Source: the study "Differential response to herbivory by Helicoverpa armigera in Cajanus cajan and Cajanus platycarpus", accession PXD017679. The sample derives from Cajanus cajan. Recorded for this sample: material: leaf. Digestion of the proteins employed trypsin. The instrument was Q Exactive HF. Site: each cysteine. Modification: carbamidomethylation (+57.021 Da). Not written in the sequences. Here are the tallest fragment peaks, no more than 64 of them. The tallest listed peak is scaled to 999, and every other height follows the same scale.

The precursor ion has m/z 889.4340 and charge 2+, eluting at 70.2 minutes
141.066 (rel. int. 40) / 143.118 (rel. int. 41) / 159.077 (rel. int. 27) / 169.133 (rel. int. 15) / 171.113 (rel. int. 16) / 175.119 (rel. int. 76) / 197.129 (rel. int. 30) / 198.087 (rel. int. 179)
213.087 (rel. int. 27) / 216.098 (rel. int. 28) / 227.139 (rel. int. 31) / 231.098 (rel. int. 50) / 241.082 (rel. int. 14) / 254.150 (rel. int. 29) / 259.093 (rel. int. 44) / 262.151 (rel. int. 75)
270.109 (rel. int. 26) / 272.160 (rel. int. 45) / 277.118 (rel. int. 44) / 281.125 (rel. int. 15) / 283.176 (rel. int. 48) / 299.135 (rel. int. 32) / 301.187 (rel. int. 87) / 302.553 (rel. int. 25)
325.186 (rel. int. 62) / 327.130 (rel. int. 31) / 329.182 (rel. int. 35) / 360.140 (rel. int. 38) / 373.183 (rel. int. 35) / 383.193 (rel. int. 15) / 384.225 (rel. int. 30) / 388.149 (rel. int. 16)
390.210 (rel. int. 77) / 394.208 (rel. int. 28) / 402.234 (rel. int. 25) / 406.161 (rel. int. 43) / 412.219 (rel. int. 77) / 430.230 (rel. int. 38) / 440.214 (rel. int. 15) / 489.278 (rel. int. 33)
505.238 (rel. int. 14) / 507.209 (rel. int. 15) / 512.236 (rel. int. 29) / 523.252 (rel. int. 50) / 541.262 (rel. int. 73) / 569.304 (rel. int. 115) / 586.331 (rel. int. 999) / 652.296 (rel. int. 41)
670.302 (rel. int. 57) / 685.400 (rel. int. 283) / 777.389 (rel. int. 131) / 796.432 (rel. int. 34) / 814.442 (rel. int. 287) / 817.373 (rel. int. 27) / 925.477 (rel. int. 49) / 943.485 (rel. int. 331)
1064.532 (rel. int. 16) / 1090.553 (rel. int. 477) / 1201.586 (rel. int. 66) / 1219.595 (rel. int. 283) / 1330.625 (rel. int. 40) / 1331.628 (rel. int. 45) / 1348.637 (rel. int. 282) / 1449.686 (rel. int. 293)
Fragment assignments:
y1: 175.12
y2: 262.15
y3: 390.21
y4: 489.28
y5: 586.33
y6: 685.40
y7: 814.44
y8: 943.49
y9: 1090.55
y10: 1219.60
y11: 1348.64
y12: 1449.69
b2: 159.08
b3: 216.10
b4: 329.18
b5: 430.23
y3-17: 373.18
y5-17: 569.30
y7-18: 796.43
y8-18: 925.48
y10-18: 1201.59
y11-18: 1330.63
b2-18: 141.07
b3-18: 198.09
b5-18: 412.22
b6-18: 541.26
b7-18: 670.30
b8-18: 817.37
a4: 301.19
a5: 402.23
int. GL-28: 143.12
int. VP-28: 169.13
int. GL: 171.11
int. VP: 197.13
int. TE-18: 213.09
int. TE: 231.10
int. EE-18: 241.08
int. TGL-18: 254.15
int. EE: 259.09
int. TGL: 272.16
int. EF: 277.12
int. PVQ: 325.19
int. TEE: 360.14
int. EEF-18: 388.15
int. EEF: 406.16
int. TEEF: 507.21
y11-18 M+1: 1331.63
Interpretation: GTGLTEEFEEVPVQSR
Confidence: 0.99
PTMs: none
Formula: C76H120N20O29
Monoisotopic mass: 1776.8530 Da
Matched intensity: 90%
Bond coverage: 14 of 15
Protein's organism: Cajanus cajan
Observed mass: 1776.853 Da
Stretches of unproven order: G1-T2